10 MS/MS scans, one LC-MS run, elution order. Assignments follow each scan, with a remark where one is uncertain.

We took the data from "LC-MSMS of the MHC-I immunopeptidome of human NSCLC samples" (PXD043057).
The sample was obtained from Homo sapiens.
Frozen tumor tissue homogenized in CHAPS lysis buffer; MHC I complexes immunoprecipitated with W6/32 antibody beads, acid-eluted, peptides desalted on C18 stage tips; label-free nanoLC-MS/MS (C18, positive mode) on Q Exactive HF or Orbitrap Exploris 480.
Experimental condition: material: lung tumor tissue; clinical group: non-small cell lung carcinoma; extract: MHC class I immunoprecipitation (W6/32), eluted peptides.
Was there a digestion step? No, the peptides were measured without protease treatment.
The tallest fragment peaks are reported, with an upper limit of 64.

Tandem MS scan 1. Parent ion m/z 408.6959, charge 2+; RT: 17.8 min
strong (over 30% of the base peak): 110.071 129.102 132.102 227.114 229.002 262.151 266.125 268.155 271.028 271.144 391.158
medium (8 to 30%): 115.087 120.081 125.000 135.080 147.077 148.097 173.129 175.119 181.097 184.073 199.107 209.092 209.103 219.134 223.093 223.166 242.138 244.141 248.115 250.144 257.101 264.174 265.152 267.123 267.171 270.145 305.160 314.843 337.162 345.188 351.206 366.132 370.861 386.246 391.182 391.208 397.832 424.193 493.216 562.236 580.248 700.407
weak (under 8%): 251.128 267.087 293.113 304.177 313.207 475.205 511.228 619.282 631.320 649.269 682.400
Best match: GAHASSSSL
Est. probability: 95%
Also possible: none close
Fragment matches:
imm. H 110.071
y1 132.102
y2 219.134
b3-H2O 248.115
b3 266.125
b4 337.162
b5 424.193
b6-H2O 493.216
b6 511.228
b7-H2O 580.248

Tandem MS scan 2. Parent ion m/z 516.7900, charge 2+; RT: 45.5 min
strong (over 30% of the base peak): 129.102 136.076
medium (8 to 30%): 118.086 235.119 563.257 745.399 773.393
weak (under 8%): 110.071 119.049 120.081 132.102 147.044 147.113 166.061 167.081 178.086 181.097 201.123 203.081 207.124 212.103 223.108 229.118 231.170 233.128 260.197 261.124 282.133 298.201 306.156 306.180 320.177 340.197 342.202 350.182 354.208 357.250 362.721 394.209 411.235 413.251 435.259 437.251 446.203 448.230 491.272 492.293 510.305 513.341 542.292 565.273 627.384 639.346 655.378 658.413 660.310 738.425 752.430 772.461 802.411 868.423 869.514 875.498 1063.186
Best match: YPNAKVELV
Est. probability: 90%
Also possible: none close
Fragment matches:
y1 118.086
imm. Y 136.076
y2 231.170
a2 233.128
b2 261.124
y3-H2O 342.202
internal PNAK 411.235
internal NAKV 413.251
y8^2 435.259
b4 446.203
internal PNAKV 510.305
internal PNAKVE 639.346
y6 658.413
y7 772.461
b7 802.411
y8 869.514

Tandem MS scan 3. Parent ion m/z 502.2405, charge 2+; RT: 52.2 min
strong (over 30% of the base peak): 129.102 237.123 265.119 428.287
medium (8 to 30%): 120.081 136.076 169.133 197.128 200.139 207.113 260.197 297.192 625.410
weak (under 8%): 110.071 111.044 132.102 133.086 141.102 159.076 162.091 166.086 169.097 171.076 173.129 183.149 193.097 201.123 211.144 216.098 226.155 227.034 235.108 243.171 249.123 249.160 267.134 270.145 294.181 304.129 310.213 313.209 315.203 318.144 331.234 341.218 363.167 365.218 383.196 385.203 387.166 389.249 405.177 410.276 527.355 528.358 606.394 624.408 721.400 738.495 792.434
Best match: no confident match

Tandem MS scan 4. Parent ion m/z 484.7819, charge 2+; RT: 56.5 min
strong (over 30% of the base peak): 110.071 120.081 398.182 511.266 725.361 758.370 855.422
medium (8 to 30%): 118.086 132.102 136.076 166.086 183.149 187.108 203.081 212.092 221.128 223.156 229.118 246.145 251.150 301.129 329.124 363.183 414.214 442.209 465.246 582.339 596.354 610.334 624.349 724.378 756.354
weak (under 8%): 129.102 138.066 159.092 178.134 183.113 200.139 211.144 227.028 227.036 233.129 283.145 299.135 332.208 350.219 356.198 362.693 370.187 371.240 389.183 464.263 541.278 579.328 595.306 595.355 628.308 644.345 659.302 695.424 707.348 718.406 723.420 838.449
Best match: IPYHIVNI
Est. probability: 95%
Also possible: none close
Fragment matches:
imm. H 110.071
y1 132.102
imm. Y 136.076
a2 183.149
b2 211.144
y2-NH3 229.118
y2 246.145
internal HIV 350.219
b3-H2O 356.198
internal PYH 398.182
internal YHI 414.214
internal HIVN 464.263
b4 511.266
y5 595.355
a5 596.354
internal PYHIV 610.334
b5 624.349
a6 695.424
b6 723.420
internal PYHIVN 724.378
y7-NH3 838.449

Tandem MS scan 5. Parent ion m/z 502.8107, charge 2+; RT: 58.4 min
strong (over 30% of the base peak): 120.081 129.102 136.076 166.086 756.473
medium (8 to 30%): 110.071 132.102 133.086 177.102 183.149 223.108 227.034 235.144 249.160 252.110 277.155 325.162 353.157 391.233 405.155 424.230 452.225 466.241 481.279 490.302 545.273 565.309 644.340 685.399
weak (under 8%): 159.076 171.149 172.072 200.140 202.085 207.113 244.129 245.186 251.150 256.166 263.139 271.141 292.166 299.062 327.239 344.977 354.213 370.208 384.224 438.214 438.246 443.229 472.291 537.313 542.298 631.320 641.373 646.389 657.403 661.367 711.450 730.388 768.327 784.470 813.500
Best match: VYKVVGNLL
Est. probability: 90%
Also possible: none close
Fragment matches:
y1 132.102
imm. Y 136.076
a2 235.144
y2 245.186
internal VVG 256.166
b2 263.139
internal VGN 271.141
internal KVV 327.239
internal VVGN 370.208
internal VGNL 384.224
b3 391.233
b4-H2O 472.291
b4 490.302
b6 646.389

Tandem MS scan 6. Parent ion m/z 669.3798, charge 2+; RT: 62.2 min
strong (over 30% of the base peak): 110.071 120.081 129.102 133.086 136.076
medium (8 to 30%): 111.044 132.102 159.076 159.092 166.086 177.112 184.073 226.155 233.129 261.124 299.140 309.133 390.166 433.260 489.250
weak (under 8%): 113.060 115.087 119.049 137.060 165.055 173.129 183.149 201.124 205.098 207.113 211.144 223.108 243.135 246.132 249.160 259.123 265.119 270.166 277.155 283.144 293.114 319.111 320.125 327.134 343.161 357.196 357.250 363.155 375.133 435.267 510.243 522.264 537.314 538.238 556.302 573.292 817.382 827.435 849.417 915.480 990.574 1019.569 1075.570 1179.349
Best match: unassigned

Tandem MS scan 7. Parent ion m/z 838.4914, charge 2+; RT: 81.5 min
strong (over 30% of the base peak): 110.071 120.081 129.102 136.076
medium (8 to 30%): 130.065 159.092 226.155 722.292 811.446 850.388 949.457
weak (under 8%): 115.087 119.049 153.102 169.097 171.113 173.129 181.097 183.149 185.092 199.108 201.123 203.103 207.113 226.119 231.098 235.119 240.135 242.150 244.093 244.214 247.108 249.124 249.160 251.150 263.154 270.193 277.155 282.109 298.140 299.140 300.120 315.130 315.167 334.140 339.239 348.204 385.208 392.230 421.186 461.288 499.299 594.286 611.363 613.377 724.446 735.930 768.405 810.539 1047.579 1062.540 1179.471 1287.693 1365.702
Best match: unassigned

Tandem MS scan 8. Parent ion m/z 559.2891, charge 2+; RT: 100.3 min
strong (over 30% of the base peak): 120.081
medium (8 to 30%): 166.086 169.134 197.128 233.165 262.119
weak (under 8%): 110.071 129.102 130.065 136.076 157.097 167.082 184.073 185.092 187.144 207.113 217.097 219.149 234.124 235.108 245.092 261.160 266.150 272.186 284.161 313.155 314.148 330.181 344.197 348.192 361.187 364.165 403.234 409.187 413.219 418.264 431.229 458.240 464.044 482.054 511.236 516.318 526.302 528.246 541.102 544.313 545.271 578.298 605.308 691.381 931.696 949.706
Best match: IFSPVFNFF
Est. probability: 95%
Also possible: none close
Fragment matches:
imm. F 120.081
internal SP-CO 157.097
y1 166.086
internal SP-H2O 167.082
internal PV-CO 169.134
internal SP 185.092
internal PV 197.128
internal FS-CO 207.113
internal FS-H2O 217.097
a2 233.165
internal FN-CO 234.124
internal FS 235.108
b2 261.160
internal FN 262.119
internal SPV-H2O 266.150
internal SPV 284.161
y2 313.155
b3-H2O 330.181
internal PVF 344.197
b3 348.192
internal VFN 361.187
y3-H2O 409.187
internal FSPV 431.229
internal PVFN 458.240
a5 516.318
b5-H2O 526.302
b5 544.313
internal PVFNF 605.308
b6 691.381

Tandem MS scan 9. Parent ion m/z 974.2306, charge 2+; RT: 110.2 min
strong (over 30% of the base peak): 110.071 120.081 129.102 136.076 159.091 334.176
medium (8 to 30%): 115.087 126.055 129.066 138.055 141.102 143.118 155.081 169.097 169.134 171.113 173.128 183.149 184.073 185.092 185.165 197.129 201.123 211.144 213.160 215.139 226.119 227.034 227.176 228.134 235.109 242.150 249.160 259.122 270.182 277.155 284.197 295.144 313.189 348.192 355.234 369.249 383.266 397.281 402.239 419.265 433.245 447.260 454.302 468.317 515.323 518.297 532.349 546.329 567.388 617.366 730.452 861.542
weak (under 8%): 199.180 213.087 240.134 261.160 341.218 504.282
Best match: no reliable match

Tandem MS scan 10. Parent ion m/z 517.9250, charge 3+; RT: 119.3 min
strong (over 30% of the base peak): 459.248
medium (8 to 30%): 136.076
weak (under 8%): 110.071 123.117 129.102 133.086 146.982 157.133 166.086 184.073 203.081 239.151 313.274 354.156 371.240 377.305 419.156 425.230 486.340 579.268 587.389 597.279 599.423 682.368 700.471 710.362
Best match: none found